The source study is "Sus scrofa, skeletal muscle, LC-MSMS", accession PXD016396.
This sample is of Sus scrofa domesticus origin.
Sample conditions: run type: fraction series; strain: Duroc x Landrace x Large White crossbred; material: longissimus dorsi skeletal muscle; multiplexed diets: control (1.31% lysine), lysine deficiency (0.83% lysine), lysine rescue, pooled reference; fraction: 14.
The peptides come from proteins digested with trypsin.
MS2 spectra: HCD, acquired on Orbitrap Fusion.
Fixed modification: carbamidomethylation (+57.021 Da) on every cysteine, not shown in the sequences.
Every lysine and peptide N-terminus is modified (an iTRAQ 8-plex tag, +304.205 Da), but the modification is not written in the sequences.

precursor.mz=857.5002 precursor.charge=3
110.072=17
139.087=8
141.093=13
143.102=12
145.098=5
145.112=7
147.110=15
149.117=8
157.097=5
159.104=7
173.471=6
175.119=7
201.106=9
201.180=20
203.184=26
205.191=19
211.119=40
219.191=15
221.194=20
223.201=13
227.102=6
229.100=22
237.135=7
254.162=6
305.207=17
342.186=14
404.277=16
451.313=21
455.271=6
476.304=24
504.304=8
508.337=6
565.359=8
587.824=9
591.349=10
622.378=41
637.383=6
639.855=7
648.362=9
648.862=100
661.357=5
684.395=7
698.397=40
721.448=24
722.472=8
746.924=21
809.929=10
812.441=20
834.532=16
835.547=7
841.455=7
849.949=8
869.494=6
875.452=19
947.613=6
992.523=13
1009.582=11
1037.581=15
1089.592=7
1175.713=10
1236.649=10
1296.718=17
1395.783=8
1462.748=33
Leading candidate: VKDTEDVPMILVGNK
How sure: 0.99
Elemental formula: C93[13C]21H196N27[15N]3O33S
Calculated monoisotopic mass: 2569.4917 Da
Precursor error: -5.0 ppm
Matched intensity: 45%
Source protein: small monomeric GTPase (RAP1A, A0A8D0JE49)
Residues: 103-117
Observed mass: 2569.479 Da
Order taken from the database: K2-D3, T4-E5
Fragment assignments: int(VG) at 157.097 | int(PM-CO) at 201.106 | int(PM) at 229.100 | b1+ at 404.277 | y1+ at 451.313 | b3++ at 476.304 | y2+ at 565.359 | b5++ at 591.349 | y3+ at 622.378 | b6-H2O++ at 639.855 | b6++ at 648.862 | b7++ at 698.397 | y4+ at 721.448 | b8++ at 746.924 | b9++ at 812.441 | y5+ at 834.532 | y6+ at 947.613 | y8+ at 1175.713 | b6+ at 1296.718 | b7+ at 1395.783